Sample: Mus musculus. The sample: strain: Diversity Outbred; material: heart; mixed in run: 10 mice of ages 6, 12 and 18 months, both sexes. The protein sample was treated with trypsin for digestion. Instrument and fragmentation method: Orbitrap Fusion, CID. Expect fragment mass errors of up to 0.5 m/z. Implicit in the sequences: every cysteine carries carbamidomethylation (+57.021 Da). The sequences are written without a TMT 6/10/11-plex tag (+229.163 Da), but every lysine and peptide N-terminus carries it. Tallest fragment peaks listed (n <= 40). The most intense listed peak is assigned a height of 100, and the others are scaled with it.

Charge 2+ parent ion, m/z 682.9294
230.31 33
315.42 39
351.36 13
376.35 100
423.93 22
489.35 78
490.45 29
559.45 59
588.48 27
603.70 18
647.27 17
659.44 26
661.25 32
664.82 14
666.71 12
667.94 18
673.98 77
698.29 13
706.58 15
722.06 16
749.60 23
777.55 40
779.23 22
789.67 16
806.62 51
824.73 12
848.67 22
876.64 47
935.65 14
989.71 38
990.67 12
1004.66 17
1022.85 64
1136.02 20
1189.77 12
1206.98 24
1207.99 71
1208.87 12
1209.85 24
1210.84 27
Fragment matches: a1 at 315.42, y1 at 376.35, y2 at 489.35, y2 13C at 490.45, b3 at 559.45, y3 at 588.48, y4 at 659.44, precursor-18(2+) at 673.98, b4 at 706.58, b5 at 777.55, y5-17 at 789.67, y5 at 806.62, b6 at 876.64, y6 at 935.65, b7 at 989.71, b7 13C at 990.67, y7-18 at 1004.66, y7 at 1022.85
Call: LSEFAVLK
Estimated confidence: 99%
Next best: none close
Modifications: only the fixed ones | Precursor mass error: -2.8 ppm | Intensity explained: 61% | Bond coverage: 7 of 7 | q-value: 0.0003 | Organism: Mus musculus